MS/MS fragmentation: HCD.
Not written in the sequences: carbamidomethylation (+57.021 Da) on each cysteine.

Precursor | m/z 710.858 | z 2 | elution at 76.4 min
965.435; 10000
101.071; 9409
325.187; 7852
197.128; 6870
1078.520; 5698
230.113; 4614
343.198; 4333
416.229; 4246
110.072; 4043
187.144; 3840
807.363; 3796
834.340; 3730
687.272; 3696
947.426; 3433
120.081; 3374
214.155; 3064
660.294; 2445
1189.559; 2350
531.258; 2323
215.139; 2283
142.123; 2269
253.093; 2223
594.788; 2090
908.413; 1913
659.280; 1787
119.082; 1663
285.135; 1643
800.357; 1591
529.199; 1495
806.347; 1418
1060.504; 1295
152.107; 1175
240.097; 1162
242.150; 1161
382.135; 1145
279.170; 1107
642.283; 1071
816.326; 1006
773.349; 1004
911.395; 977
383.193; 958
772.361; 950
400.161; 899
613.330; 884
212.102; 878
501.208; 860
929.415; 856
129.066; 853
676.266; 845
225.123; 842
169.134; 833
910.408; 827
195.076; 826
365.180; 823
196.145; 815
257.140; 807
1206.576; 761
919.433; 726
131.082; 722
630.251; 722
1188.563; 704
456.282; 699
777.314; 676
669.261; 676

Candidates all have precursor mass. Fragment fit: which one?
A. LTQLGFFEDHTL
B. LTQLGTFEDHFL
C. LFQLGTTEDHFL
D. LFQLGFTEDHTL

Choose B, LTQLGTFEDHFL.

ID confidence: 99%
Marked peaks: y2 at 279.170; y3 at 416.229; y4 at 531.258; y5 at 660.294; y6 at 807.363; y7 at 908.413; y8 at 965.435; y9 at 1078.520; y10 at 1206.576; b2 at 215.139; b3 at 343.198; b4 at 456.282; y5-H2O at 642.283; y8-H2O at 947.426; y9-H2O at 1060.504; y10-H2O at 1188.563; y10-NH3 at 1189.559; y10-H2O++ at 594.788; b2-H2O at 197.128; b3-H2O at 325.187; a2 at 187.144; int TQ-H2O at 212.102; int QL-CO at 214.155; int TQ at 230.113; int QL at 242.150; int DH at 253.093; int HF-CO at 257.140; int HF at 285.135; int EDH at 382.135; int DHF at 400.161; Q immonium at 101.071; H immonium at 110.072; F immonium at 120.081